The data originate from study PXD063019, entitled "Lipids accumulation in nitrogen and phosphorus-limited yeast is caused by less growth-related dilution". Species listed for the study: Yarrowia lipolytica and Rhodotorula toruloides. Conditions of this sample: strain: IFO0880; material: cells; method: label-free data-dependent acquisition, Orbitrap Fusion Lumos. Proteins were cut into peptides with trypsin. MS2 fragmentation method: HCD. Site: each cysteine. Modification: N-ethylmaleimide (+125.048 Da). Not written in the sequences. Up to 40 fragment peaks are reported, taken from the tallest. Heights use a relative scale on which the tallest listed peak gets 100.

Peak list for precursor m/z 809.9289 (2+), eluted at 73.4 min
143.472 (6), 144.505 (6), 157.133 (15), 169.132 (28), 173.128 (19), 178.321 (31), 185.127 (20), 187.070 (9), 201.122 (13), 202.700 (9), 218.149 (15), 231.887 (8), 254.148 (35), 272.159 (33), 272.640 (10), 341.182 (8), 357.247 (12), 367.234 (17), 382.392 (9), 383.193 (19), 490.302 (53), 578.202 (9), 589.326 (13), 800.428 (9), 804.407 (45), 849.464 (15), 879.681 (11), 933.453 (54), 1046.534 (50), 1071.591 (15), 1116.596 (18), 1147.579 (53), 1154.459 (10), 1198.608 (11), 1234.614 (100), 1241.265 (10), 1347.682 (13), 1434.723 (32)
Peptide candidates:
1. IASLSTLESQLEEAK, 0.99
Calculated mass: 1617.8461 Da; Matched intensity: 59%; Bond coverage: 8 of 14; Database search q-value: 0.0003; Stretches of unproven order: I1-A2, S9-E13, A14-K15
Peak labels:
ion	m/z
a2	157.13
b2	185.13
y2-NH3	201.12
y2	218.15
b3-H2O	254.15
b3	272.16
b4-H2O	367.23
y7	804.41
y8	933.45
y9	1046.53
y10	1147.58
y11	1234.61
y12	1347.68
y13	1434.72